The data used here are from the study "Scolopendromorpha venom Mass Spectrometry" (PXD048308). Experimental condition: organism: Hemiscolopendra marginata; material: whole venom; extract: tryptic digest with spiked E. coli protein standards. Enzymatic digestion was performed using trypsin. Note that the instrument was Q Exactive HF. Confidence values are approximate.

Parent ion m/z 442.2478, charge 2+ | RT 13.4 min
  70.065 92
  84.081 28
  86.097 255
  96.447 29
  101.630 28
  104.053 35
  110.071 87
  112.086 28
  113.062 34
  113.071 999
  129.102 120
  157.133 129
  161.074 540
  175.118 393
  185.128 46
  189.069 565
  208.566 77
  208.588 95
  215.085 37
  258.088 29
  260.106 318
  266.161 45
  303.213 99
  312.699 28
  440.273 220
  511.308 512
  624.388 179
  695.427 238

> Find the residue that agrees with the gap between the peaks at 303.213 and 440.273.
The difference is 137.060, which corresponds to histidine (H), residue mass 137.059.

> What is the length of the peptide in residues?
Residue count: 8.

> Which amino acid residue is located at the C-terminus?
Residue: arginine (R).

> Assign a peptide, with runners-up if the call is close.
GMALAHKR [0.90]

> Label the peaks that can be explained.
b2 = 189.069; a2 = 161.074; y4 = 511.308; y1 = 175.118; b3 = 260.106; immonium L/I = 86.097; y6 = 695.427; y3 = 440.273; y5 = 624.388; internal-AL-CO = 157.133; y2 = 303.213; immonium H = 110.071; internal-AL = 185.128; internal-HK = 266.161; immonium M = 104.053; y5++ = 312.699; immonium K-NH3 = 84.081; immonium R-NH3 = 112.086

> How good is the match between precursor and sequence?
The mass error is -5.4 ppm, as the calculated m/z is 442.2502.